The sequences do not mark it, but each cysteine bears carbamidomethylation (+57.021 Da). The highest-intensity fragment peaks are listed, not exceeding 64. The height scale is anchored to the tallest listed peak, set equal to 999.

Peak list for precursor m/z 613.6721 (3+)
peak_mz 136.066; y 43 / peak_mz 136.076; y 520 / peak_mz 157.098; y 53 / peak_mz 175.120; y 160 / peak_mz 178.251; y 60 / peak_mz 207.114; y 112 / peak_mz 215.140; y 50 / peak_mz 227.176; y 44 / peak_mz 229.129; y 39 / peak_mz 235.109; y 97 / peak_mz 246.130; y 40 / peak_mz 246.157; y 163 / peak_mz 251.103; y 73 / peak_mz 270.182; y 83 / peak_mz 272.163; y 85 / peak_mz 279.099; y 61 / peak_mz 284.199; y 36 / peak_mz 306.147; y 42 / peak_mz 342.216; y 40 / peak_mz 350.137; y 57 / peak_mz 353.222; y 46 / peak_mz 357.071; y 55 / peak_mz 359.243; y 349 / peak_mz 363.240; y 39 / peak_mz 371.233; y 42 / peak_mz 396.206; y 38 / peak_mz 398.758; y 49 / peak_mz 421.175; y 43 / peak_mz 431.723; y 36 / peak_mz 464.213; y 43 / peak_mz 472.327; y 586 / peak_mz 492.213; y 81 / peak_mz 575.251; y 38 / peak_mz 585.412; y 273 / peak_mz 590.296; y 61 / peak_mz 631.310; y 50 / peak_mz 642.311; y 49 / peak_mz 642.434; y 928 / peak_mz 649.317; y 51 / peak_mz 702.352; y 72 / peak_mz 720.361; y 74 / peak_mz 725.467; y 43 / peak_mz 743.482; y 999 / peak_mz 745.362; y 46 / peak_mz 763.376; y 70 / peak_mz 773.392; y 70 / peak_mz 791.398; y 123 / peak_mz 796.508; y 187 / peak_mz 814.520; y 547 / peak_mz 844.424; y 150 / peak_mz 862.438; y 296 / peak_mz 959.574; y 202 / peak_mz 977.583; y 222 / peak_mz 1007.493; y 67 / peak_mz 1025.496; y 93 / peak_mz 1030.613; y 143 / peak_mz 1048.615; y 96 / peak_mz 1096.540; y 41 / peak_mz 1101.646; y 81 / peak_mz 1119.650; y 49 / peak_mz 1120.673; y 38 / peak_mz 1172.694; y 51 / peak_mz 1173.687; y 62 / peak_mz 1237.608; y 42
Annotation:
ion	m/z
Imm-Y	136.076
b2	157.098
y1	175.120
internal YA-28	207.114
internal LT	215.140
internal LL	227.176
y2-17	229.129
internal YA	235.109
y2	246.157
internal N(deam)Y-28	251.103
b3	270.182
internal GLT	272.163
internal N(deam)Y	279.099
internal GLL	284.199
internal YAA	306.147
y3-17	342.216
internal N(deam)YA	350.137
b4-18	353.222
y3	359.243
y7-18^2	363.240
b4	371.233
y8-18^2	398.758
internal N(deam)YAA	421.175
y4	472.327
y5	585.412
b6-18	631.310
y6	642.434
b6	649.317
b7-18	702.352
b7	720.361
y7-18	725.467
y7	743.482
b8-18	773.392
b8	791.398
y8-18	796.508
y8	814.520
b9-18	844.424
b9	862.438
y9-18	959.574
y9	977.583
b10-18	1007.493
b10	1025.496
y10-18	1030.613
y10	1048.615
b11	1096.540
y11-18	1101.646
y11	1119.650
y12-18	1172.694
y12-18+i	1173.687
Putative IDs:
1) VGLTN(deam)YAAAYATGLLLAR (95%)
Modifications: deamidation on N5
Molecular formula: C84H135N21O25
Calculated mass: 1837.9938 Da
Error: +0.4 ppm
Backbone bonds with an ion: 15 of 17
Protein match: Large ribosomal subunit protein uL18 (rpl-5, P49405)
Residues: 90-107
Taxon: Caenorhabditis elegans
Precursor neutral mass: 1837.994 Da
Residues the ladder does not order: V1-G2, N5-Y6

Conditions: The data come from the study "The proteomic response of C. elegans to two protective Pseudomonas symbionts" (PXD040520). organism=Caenorhabditis elegans. Sample details: material: whole body; genotype: wild type; treatment: Pseudomonas lurida MYb11; time: 12 h post L4 (young adult); medium: peptone-free medium plates. Enzyme: trypsin. The fragmentation method was HCD, and the measurements were made on Orbitrap Fusion Lumos.